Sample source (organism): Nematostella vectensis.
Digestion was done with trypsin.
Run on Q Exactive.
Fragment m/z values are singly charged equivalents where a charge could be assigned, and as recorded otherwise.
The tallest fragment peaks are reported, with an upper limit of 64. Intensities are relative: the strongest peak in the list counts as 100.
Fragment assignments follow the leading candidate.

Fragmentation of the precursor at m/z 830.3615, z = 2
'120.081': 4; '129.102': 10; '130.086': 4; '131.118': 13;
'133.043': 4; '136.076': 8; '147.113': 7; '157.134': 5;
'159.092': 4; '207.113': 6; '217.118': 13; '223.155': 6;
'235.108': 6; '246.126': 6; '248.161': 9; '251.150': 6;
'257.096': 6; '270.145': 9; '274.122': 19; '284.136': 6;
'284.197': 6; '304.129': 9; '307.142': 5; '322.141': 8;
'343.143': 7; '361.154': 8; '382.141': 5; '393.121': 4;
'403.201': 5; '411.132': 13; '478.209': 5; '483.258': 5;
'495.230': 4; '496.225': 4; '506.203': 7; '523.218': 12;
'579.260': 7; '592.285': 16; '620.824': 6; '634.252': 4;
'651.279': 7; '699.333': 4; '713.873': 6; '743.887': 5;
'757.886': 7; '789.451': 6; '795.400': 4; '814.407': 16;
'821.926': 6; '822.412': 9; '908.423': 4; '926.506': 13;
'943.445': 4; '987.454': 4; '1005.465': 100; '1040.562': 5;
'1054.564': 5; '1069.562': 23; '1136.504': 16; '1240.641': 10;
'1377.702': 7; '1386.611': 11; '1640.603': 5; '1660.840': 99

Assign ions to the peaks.
y9 1005.465, b2 274.122, y10 1136.504, internal-C[Carbamidomethyl]SY 411.132, y4 523.218, y12 1386.611, y1-H2O 129.102, Y immonium 136.076, b3 361.154, b4-H2O 506.203, y5 651.279, b3-H2O 343.143, y1 147.113, a2 246.126, y2 307.142, internal-SYM 382.141, internal-PGSIQ 483.258, C(cam) immonium 133.043, internal-C[Carbamidomethyl]SY-H2O 393.121, y8 908.423, y9-H2O 987.454, y1-NH3 130.086, y5-NH3 634.252

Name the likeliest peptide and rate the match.
LC[Carbamidomethyl]SYMPGSIQSEC[Carbamidomethyl]K, 99%

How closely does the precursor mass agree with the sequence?
Calculated m/z 830.3624 implies an error of -1.1 ppm.